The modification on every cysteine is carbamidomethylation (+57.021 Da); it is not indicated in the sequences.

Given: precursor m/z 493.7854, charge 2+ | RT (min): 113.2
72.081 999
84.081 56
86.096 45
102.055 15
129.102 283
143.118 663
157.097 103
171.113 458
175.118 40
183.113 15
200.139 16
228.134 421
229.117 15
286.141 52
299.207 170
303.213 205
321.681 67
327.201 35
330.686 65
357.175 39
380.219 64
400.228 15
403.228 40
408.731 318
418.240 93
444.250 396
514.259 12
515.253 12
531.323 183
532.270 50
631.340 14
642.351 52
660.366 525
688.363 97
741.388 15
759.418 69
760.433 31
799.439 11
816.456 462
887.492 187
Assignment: VAGVELDRK [confident]
Calculated mass: 985.5556 Da; Precursor mass error: +0.6 ppm; Backbone bonds with an ion: 7 of 8; Species: Helicobacter pylori; Residues whose order the peaks leave open: R8-K9
Matched peaks: 303.213 (y2), 418.240 (y3), 531.323 (y4), 660.366 (y5), 330.686 (y5++), 380.219 (y6++), 816.456 (y7), 408.731 (y7++), 887.492 (y8), 444.250 (y8++), 171.113 (b2), 228.134 (b3), 327.201 (b4), 129.102 (y1-H2O), 400.228 (y3-H2O), 642.351 (y5-H2O), 321.681 (y5-H2O++), 143.118 (a2), 200.139 (a3), 299.207 (a4), 157.097 (int GV), 229.117 (int VE), 286.141 (int GVE), 357.175 (int AGVE), 514.259 (int ELDR), 72.081 (imm(V)), 84.081 (imm(K-NH3)), 86.096 (imm(L/I)), 102.055 (imm(E))

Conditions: The sample: organism: Helicobacter pylori. Cleaved with trypsin.